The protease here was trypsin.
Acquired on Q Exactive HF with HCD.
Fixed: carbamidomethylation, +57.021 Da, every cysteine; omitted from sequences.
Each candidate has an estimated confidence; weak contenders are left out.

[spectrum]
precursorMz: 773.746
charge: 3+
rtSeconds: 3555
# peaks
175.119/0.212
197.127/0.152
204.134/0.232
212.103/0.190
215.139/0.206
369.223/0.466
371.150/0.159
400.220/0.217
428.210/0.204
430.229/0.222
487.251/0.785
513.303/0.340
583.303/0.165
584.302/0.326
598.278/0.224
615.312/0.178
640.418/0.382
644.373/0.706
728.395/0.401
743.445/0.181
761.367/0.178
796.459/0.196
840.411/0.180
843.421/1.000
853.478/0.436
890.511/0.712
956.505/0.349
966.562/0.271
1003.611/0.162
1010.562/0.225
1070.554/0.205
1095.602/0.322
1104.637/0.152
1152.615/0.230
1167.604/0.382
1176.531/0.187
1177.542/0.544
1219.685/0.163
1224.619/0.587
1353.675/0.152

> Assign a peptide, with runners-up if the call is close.
* IKGDVPSVGLEGPNIDLQGPEGK - 99%

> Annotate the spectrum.
int VP at 197.127, y2 at 204.134, int PN at 212.103, int KGDV at 400.220, y4 at 430.229, y5 at 487.251, b5 at 513.303, y11++ at 584.302, y6-NH3 at 598.278, y6 at 615.312, y7 at 728.395, b8 at 796.459, y8 at 843.421, b9 at 853.478, y9 at 956.505, b10 at 966.562, y10 at 1070.554, b11 at 1095.602, b12 at 1152.615, y11 at 1167.604, y12 at 1224.619, y13 at 1353.675
Probably mixed in: LTLDTIFVPNTGKK (2+), giving b2 at 215.139, y6 at 644.373, y7 at 743.445, y8 at 890.511, y10 at 1104.637